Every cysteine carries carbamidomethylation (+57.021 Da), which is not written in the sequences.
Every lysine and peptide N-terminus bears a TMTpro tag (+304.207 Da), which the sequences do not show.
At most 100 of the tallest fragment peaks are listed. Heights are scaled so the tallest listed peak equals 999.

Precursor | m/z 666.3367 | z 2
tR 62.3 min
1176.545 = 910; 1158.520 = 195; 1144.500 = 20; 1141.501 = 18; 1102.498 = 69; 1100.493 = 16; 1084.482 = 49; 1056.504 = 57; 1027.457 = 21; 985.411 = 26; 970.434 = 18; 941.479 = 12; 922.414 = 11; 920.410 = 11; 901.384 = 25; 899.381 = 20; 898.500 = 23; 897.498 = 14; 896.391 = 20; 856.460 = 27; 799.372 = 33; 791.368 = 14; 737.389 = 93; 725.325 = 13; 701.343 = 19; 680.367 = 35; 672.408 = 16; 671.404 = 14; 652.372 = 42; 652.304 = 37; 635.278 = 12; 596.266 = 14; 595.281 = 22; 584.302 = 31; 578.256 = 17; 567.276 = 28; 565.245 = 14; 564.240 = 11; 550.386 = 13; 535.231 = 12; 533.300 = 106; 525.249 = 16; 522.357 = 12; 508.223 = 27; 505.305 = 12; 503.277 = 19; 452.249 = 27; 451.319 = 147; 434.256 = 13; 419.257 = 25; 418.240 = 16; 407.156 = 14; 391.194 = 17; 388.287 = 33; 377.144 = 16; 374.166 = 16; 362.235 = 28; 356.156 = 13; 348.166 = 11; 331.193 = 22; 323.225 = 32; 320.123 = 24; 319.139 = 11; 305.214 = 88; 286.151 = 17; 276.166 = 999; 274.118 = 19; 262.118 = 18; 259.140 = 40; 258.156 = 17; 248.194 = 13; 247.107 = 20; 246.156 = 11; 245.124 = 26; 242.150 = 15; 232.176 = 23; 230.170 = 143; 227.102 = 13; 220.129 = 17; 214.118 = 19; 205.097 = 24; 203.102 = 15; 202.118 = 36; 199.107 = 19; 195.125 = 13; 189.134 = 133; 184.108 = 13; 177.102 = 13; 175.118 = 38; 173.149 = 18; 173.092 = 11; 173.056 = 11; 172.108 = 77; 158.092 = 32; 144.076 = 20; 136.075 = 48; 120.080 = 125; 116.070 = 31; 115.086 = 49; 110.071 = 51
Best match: GGNFGFGDSR[Methyl], 0.90
Monoisotopic mass: 1330.6591 Da
Mass error: -0.2 ppm
From protein: Heterogeneous nuclear ribonucleoproteins A2/B1 (Hnrnpa2b1, O88569)
Species: Mus musculus
Measured neutral mass: 1330.659 Da
Explained peaks: 120.080 [imm F]; 172.108 [y1-NH3]; 189.134 [y1]; 258.156 [y2-H2O]; 259.140 [y2-NH3]; 262.118 [int(GFG)]; 276.166 [y2]; 305.214 [intact tag]; 319.139 [int(GNF)]; 320.123 [int(FGD)]; 362.235 [b1]; 374.166 [y3-NH3]; 377.144 [int(GFGD)]; 391.194 [y3]; 407.156 [int(FGDS)]; 419.257 [b2]; 505.305 [a3]; 533.300 [b3]; 578.256 [y5-NH3]; 595.281 [y5]; 635.278 [y6-NH3]; 652.304 [y6]; 652.372 [a4]; 680.367 [b4]; 737.389 [b5]; 799.372 [y7]; 896.391 [y8-NH3]; 941.479 [b7]; 970.434 [y9]; 1056.504 [b8]

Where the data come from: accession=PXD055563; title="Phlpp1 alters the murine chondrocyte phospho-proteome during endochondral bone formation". Biological source: Mus musculus. The sample: material: chondrocytes; extract: total protein (unenriched); fraction: 04. Digestion: trypsin. Mass spectrometer: Orbitrap Fusion Lumos.